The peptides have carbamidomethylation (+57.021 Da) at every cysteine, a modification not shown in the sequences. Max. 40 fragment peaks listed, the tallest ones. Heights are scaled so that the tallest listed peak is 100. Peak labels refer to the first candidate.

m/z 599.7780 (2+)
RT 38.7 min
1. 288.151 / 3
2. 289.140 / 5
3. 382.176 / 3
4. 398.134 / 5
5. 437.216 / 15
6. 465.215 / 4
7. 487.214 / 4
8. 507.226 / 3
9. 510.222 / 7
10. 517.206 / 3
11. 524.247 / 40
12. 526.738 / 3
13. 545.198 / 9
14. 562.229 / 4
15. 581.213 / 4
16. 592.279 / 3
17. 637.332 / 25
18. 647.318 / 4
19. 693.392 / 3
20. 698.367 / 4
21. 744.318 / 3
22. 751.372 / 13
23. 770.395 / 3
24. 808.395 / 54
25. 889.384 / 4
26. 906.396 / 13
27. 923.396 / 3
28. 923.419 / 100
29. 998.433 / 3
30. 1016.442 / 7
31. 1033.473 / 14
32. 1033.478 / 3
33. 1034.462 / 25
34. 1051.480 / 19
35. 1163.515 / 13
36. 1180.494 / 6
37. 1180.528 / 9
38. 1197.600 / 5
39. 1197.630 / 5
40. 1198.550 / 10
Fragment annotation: y(3) +FDR 437.216; y(4) +S 524.247; y(5) +I 637.332; y(6) +N 751.372; y(7) +G 808.395; y(8) +D 923.419; y(9) +Q 1051.480; b(5) 562.229; y(4)-NH3 507.226; y(8)-NH3 906.396; y(9)-H2O 1033.473; y(9)-NH3 1034.462; b(5)-NH3 545.198; prec 1198.550
Peptide: FQDGNISFDR
Match confidence: near certain
Other contenders: none close
Modified residues: none
Monoisotopic mass: 1197.5415 Da
Precursor error: -0.0 ppm
Intensity explained: 74%
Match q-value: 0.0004
Neutral mass: 1197.541 Da
Order not shown by the fragments: F8-R10

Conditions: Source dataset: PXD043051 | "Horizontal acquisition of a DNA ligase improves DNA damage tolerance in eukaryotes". The analysed material came from Adineta vaga. Recorded for this sample: material: whole animal soluble protein extract. Proteins were digested with trypsin. The spectra were recorded on timsTOF Pro.